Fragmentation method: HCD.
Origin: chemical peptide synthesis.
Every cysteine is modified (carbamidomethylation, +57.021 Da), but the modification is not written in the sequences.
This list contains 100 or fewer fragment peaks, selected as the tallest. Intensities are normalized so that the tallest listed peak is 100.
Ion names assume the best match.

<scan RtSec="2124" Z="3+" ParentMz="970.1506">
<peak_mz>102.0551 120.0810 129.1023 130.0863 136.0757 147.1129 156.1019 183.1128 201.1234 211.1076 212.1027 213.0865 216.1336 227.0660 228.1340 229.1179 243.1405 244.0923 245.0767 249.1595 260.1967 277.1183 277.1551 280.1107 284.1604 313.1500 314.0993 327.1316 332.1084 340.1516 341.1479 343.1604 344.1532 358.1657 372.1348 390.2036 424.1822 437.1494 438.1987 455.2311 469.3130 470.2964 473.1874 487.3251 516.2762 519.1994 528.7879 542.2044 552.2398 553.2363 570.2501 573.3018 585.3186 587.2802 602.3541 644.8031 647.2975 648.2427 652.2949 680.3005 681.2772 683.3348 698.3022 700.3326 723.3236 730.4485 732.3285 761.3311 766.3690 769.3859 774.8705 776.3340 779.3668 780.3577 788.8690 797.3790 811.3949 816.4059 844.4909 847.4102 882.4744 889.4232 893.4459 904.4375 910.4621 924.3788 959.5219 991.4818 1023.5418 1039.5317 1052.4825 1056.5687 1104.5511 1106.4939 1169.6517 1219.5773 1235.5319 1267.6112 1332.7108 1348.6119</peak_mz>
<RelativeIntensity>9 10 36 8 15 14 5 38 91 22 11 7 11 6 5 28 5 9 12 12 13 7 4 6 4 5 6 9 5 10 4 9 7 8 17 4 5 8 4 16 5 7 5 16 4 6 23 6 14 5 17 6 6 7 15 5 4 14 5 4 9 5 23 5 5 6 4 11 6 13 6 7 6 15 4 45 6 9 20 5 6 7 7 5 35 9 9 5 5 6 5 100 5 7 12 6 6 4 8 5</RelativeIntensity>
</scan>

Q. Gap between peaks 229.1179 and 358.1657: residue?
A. gap=129.0478; residue=glutamate (E); residue mass=129.0426

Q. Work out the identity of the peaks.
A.
147.1129,y(1)+
260.1967,y(2)+
487.3251,y(4)+
602.3541,y(5)+
730.4485,y(6)+
844.4909,y(7)+
959.5219,y(8)+
1056.5687,y(9)+
528.7879,y(9)++
1169.6517,y(10)+
1332.7108,y(11)+
229.1179,b(2)+
358.1657,b(3)+
473.1874,b(4)+
816.4059,b(7)+
732.3285,b(12)++
788.8690,b(13)++
129.1023,y(1)-H2O+
130.0863,y(1)-NH3+
469.3130,y(4)-H2O+
470.2964,y(4)-NH3+
1039.5317,y(9)-NH3+
211.1076,b(2)-H2O+
340.1516,b(3)-H2O+
542.2044,b(5)-H2O+
723.3236,b(12)-H2O++
780.3577,b(13)-NH3++
102.0551,a(1)+
201.1234,a(2)+
212.1027,internal PN
213.0865,internal PD
216.1336,internal SK
227.0660,internal ED-H2O
228.1340,internal QV
244.0923,internal DQ
245.0767,internal ED
249.1595,internal LY-CO
277.1183,internal FE
277.1551,internal LY
314.0993,internal EDS-H2O
327.1316,internal PDN
332.1084,internal EDS
343.1604,internal DQV
372.1348,internal PNC
390.2036,internal FEL
437.1494,internal CFE
519.1994,internal PNCF
570.2501,internal PDNKD
648.2427,internal PNCFE
761.3311,internal PNCFEL
120.0810,imm(F)
136.0757,imm(Y)

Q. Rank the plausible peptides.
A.
1. EVEDSKKPNCFELYIPDNKDQVIK [0.99]

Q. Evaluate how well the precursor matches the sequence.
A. Using the theoretical m/z of 970.1514, one obtains an error of -0.8 ppm.